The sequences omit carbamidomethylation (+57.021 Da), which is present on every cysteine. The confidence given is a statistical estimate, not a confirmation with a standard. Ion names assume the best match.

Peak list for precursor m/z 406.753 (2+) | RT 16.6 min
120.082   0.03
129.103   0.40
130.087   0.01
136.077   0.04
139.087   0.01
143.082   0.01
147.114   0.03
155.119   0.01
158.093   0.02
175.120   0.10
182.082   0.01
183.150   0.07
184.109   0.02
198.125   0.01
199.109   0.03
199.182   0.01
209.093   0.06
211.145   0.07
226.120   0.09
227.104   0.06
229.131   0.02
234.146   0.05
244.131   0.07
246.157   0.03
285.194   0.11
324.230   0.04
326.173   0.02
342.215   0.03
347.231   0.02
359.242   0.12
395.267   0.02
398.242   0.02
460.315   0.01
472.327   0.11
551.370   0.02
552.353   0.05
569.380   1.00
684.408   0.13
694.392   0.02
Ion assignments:
569.380	y5
684.408	y6
359.242	y3
472.327	y4
285.194	y5²⁺
175.120	y1
226.120	b2-H2O
244.131	b2
183.150	internal-PL-CO
211.145	internal-PL
227.104	b2-NH3
552.353	y5-NH3
324.230	internal-PLL
246.157	y2
342.215	y3-NH3
229.131	y2-NH3
326.173	internal-DPL
158.093	y1-NH3
395.267	internal-PLLA
398.242	precursor-NH3²⁺
Best candidate: KDPLLAR (confidence 99%)
Elemental formula: C36H65N11O10; Intensity explained: 73%; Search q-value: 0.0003; Residues whose order the peaks leave open: none

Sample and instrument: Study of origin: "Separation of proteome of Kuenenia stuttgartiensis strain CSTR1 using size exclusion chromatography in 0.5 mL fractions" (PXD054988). The sample under study is from Candidatus Kuenenia stuttgartensis. Peptides were produced with trypsin as the protease. The peptide ions were fragmented by HCD; the mass spectrometer was Orbitrap Fusion.